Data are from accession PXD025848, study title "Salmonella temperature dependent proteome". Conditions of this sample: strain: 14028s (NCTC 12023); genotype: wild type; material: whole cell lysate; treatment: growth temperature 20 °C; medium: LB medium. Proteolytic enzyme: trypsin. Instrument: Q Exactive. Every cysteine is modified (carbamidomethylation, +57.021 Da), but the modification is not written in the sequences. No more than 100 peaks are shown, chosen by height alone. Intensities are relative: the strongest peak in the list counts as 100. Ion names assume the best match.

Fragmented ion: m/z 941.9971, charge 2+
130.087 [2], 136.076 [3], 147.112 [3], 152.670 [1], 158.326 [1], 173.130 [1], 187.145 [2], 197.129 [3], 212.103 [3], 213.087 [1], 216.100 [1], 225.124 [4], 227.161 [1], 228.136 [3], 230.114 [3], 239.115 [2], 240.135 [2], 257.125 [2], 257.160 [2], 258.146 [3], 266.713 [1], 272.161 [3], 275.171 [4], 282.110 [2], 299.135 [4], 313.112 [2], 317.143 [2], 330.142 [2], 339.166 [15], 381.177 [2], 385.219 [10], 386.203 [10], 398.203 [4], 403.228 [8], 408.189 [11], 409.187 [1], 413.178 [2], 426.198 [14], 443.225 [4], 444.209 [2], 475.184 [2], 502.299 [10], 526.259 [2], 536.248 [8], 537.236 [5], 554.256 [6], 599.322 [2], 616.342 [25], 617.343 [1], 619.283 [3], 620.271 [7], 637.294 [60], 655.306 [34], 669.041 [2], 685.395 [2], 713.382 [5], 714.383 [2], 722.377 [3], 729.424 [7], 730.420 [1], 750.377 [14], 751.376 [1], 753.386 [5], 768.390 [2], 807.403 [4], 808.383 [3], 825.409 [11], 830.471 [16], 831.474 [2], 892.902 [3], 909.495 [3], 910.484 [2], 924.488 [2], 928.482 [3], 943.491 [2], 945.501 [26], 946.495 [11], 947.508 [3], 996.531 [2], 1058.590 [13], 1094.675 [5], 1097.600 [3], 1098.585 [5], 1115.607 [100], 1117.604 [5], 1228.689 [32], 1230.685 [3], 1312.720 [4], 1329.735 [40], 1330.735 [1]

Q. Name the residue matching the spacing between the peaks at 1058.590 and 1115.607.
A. The two peaks differ by 57.017; this matches glycine (G), residue mass 57.021.

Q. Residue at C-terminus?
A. Lysine, i.e. K.

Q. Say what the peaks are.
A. 1115.607: y10, 637.294: b6-H2O, 1329.735: y12, 655.306: b6, 1228.689: y11, 945.501: y8, 616.342: y5, 830.471: y7, 339.166: b3, 750.377: b7-H2O, 426.198: b4, 1058.590: y9, 408.189: b4-H2O, 825.409: b8, 386.203: y3-NH3, 502.299: y4, 385.219: y3-H2O, 403.228: y3, 536.248: b5-H2O, 729.424: y6, 554.256: b5, 537.236: b5-NH3, 1098.585: y10-NH3, 225.124: b2, 299.135: internal-SQT-H2O, 398.203: a4, 807.403: b8-H2O, 275.171: y2, 443.225: internal-INSQ, 1312.720: y12-NH3, 197.129: a2, 258.146: y2-NH3, 212.103: internal-QT-H2O, 147.112: y1, 228.136: internal-IN, 808.383: b8-NH3, 230.114: internal-QT, 1097.600: y10-H2O, 928.482: y8-NH3, 272.161: internal-TLG, 831.474: y7 13C, 768.390: b7, 599.322: y5-NH3, 444.209: internal-DTLN, 317.143: internal-SQT, 130.087: y1-NH3, 526.259: a5, 330.142: internal-NSQ, 257.125: internal-QQ, 257.160: y2-H2O, 216.100: internal-SQ, 1330.735: y12 13C, 617.343: y5 13C, 751.376: b7-H2O 13C

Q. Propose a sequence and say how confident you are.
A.
1) [Gln->pyro-Glu]-QINSQTLGLDTLNVQQK (99%)

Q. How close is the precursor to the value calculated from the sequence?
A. The error is 0.0 ppm relative to the theoretical m/z of 941.9971.

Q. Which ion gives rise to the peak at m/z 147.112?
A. Peak m/z 147.112 -> y1: the last residue (K), charge 1+.

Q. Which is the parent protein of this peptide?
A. Flagellin (fliC, P06179, Salmonella typhimurium), residues 162 to 178 (not unique: other genes encoding it, 11).